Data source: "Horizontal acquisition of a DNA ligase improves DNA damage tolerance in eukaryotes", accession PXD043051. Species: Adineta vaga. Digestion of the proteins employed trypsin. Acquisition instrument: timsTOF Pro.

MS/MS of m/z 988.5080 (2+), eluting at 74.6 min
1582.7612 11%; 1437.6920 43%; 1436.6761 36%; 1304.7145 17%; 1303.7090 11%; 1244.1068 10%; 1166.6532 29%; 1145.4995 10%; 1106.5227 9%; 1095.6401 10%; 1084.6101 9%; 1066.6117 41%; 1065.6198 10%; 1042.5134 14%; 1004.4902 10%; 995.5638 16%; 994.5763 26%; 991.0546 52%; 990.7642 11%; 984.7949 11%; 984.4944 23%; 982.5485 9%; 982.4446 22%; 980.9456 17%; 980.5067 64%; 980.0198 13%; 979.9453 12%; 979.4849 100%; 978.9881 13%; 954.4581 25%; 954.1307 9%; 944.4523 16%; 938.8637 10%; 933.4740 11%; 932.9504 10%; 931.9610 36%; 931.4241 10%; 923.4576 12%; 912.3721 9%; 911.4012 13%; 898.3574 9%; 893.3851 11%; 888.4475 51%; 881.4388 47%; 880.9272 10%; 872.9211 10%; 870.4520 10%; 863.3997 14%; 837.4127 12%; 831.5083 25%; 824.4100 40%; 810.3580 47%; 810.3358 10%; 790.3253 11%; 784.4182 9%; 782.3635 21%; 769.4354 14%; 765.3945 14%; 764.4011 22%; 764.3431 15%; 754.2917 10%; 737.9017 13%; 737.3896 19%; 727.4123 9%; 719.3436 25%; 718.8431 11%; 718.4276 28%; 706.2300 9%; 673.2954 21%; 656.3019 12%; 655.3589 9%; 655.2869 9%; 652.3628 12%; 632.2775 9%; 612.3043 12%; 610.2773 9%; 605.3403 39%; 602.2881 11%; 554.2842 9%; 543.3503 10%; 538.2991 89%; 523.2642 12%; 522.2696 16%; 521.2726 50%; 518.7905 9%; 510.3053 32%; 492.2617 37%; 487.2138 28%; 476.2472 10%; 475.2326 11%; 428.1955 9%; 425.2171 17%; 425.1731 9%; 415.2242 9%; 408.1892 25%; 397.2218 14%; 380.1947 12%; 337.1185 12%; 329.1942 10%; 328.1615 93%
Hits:
- LSGGGDWHTAYLLIYGPR (confidence 0.99)
Molecular formula: C92H134N24O25
Precursor error: +3.2 ppm
Explained intensity: 34%
Backbone bonds with an ion: 12 of 17
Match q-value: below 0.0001
Observed mass: 1975.001 Da
Interpreted peaks: {"y(3)": 329.1942, "y(4)-NH3": 475.2326, "b(6)": 487.2138, "y(4)": 492.2617, "y(5)": 605.3403, "y(11) 2+": 652.3628, "b(7)-H2O": 655.2869, "b(7)": 673.2954, "y(6)": 718.4276, "a(8)": 782.3635, "b(8)": 810.3580, "b(15) 2+": 824.4100, "y(7)": 831.5083, "y(16) 2+": 888.4475, "b(9)-H2O": 893.3851, "b(9)": 911.4012, "y(17)-NH3 2+": 923.4576, "y(17) 2+": 931.9610, "precursor-H2O 2+": 979.4849, "b(10)": 982.4446, "y(8)": 994.5763, "y(9)": 1065.6198, "b(11)": 1145.4995, "y(10)": 1166.6532, "y(11)": 1303.7090, "y(11) 13C": 1304.7145}